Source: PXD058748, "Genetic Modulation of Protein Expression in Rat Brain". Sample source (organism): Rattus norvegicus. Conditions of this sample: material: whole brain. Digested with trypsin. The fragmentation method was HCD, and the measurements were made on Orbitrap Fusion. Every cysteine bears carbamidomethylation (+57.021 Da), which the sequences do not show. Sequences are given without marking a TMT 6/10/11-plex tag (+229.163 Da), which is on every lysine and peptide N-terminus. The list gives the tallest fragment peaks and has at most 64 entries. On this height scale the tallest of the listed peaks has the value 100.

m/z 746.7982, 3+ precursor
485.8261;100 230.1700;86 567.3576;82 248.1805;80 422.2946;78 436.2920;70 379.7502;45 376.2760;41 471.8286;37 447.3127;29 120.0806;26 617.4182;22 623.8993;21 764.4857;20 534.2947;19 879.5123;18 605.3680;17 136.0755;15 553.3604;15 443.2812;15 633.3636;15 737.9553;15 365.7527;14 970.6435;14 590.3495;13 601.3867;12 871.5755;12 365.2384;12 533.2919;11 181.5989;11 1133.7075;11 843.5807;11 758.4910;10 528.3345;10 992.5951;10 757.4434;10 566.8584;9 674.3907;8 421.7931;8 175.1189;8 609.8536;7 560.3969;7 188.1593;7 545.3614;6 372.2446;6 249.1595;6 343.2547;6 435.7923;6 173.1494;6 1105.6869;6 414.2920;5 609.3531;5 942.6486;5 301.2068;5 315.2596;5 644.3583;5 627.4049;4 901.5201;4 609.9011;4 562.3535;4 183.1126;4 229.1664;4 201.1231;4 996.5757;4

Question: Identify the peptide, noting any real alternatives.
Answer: {"KGNLVYIIDFGLAK": "near certain, 99%"}

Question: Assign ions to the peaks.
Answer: 485.8261 b5^2 | 230.1700 tag ion | 567.3576 b6^2 | 436.2920 b4^2 | 379.7502 b3^2 | 376.2760 y1 | 447.3127 y2 | 120.0806 imm F | 617.4182 y4 | 623.8993 b7^2 | 764.4857 y5 | 879.5123 y6 | 136.0755 imm Y | 737.9553 b9^2 | 970.6435 b5 | 871.5755 b4 | 1133.7075 b6 | 843.5807 a4 | 758.4910 b3 | 992.5951 y7 | 560.3969 y3 | 1105.6869 y8 | 942.6486 a5